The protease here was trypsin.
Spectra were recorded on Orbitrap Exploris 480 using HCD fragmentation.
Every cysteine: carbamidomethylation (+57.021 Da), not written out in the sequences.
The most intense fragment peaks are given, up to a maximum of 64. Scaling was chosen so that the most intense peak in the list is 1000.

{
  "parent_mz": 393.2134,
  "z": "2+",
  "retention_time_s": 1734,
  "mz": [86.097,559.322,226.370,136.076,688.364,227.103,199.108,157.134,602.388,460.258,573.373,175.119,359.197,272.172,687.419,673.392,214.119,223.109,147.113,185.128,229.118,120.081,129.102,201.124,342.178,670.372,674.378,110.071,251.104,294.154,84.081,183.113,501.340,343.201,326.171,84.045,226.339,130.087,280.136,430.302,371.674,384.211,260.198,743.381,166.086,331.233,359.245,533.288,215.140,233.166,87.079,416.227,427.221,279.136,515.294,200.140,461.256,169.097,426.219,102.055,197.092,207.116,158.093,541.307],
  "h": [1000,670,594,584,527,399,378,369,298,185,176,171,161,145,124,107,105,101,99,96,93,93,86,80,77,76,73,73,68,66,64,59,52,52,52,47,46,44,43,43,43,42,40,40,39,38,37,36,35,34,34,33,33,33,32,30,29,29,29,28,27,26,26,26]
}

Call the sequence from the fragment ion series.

In neutral form, the 2+ precursor at m/z 393.2134 has a mass of 784.412 Da.

Take water plus a proton (19.018) as the start and read the y series from the C-terminus:
y1 175.119: +156.101 = R
y? 460.258: +285.139 = a gap that could be E + R, or V + W
y? 559.322: +99.064 = V
y? 688.364: +129.042 = E
Step from the final y ion to the whole peptide (MH+): 97.06 = P

We read the b series from the N-terminus, starting from a proton (1.007):
b2 227.103: +226.096 = a gap that could be E + P
b3 326.171: +99.068 = V
b4 427.221: +101.050 = T
Taking water and the last b ion from MH+ leaves 340.19 = an unread stretch

Between the cleavages of b 427.221 and y 175.119, by the precursor mass: 184.09 = a gap that could be P + S

That gives PEVT<184.09>R; these steps do not settle the rest.

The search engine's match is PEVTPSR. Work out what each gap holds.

PS accounts for the 184.09 gap (calc. 184.085).
Whole peptide: calculated 784.408 Da, measured 784.412.

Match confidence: very strong, 98%
Labelled peaks:
- 175.119: y1
- 460.258: y4
- 559.322: y5
- 688.364: y6
- 227.103: b2
- 326.171: b3
- 427.221: b4
- 158.093: y1-NH3
- 342.178: y3-NH3
- 541.307: y5-H2O
- 199.108: a2
- 384.211: prec-H2O^2+
- 84.045: immonium E-H2O
- 102.055: immonium E